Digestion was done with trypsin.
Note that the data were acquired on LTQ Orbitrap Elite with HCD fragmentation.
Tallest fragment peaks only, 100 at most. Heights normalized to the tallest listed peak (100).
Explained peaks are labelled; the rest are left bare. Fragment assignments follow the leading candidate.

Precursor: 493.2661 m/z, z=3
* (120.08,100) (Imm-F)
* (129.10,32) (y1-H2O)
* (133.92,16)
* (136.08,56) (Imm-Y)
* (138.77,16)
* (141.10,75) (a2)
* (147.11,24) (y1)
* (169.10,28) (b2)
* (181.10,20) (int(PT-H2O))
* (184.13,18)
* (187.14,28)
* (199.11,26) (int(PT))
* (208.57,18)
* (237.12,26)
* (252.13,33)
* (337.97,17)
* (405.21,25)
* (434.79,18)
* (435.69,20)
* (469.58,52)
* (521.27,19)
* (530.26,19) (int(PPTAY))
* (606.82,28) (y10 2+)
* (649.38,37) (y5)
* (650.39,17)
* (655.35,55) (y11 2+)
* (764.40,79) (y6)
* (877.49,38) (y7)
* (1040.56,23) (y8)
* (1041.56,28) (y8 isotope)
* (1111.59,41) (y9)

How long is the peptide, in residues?
Length: 13 residues.

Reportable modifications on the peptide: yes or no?
No, nothing to report.

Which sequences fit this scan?
#1 APPTAYIDFARQK: 99%

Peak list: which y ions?
y1, y5, y6, y7, y8, y9, y10 and y11.